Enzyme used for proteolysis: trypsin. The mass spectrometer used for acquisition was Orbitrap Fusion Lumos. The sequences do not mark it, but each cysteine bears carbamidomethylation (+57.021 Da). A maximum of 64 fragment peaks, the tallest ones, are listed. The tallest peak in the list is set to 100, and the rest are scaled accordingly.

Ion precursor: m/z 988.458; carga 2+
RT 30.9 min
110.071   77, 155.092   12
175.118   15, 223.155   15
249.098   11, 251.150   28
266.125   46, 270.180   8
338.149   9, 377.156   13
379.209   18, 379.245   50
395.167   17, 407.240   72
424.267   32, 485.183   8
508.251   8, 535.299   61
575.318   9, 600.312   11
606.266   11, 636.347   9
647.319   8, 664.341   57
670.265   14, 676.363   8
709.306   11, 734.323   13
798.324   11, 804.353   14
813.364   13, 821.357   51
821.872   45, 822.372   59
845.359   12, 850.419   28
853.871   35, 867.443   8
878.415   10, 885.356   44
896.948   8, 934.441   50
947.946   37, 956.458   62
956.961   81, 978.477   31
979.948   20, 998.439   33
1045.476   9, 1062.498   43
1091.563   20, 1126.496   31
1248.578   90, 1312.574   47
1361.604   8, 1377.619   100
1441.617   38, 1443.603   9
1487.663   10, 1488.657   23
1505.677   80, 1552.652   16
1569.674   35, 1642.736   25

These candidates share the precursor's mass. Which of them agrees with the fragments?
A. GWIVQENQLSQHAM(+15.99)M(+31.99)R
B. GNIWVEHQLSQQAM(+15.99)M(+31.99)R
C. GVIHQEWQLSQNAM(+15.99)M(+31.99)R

The answer is GVIHQEWQLSQNAM(+15.99)M(+31.99)R, option C. Matched ions (b and y): 3 for A, 4 for B and 19 for C.

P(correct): 90%
What each peak is: 110.07: immonium H, 175.12: y1, 270.18: b3, 338.15: y2, 377.16: HQE-H2O internal, 379.21: IHQ internal, 379.25: a4, 395.17: HQE internal, 407.24: b4, 485.18: y3, 508.25: IHQE internal, 535.30: b5, 606.27: y5-CH4SO, 636.35: a6, 647.32: b6-NH3, 664.34: b6, 670.27: y5, 734.32: y6-CH4SO, 798.32: y6, 821.36: y7-CH4SO, 821.87: y13-CH4SO++, 822.37: y13-CH4SO++ isotope, 845.36: y13-NH3++, 850.42: b7, 853.87: y13++, 885.36: y7, 934.44: y8-CH4SO, 956.46: precursor-CH4SO++, 956.96: precursor-CH4SO++ isotope, 978.48: b8, 979.95: precursor-NH3++, 998.44: y8, 1062.50: y9-CH4SO, 1091.56: b9, 1126.50: y9, 1248.58: y10-CH4SO, 1312.57: y10, 1377.62: y11-CH4SO, 1441.62: y11, 1505.68: y12-CH4SO, 1552.65: y12-NH3, 1569.67: y12, 1642.74: y13-CH4SO